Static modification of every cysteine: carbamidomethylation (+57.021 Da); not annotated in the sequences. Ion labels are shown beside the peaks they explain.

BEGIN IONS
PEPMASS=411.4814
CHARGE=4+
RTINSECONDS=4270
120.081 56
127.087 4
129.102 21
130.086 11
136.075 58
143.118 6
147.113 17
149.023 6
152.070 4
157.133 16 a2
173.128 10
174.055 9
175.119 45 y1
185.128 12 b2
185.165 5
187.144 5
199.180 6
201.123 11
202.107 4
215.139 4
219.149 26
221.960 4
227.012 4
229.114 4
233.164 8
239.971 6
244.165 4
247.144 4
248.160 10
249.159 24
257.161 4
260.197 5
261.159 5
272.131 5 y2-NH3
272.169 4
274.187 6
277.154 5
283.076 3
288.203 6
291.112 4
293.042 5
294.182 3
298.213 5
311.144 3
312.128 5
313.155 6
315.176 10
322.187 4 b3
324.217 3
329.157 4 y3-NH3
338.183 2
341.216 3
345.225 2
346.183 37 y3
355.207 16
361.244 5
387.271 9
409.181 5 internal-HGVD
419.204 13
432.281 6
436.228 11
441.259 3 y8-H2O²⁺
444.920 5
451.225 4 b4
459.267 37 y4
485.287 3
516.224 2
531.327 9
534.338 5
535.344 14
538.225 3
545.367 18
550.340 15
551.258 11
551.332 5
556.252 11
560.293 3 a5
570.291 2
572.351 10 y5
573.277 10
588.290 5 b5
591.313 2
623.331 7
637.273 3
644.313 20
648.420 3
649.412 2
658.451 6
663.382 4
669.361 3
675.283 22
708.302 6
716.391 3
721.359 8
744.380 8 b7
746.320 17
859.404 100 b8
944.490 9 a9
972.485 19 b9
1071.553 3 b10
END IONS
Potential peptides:
- IAHEHGVDLVIIGNR (prob. 0.99)
PTMs: none
Calculated mass: 1641.8951 Da
Bond coverage: 11 of 14
Neutral mass: 1641.896 Da
Order taken from the database: I1-A2, G6-V7, G13-N14

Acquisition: The biological source of the sample is Schistosoma mansoni. Experimental condition: material: male head; time: adult, 45 days after mouse infection; sex: male. The digesting enzyme was trypsin.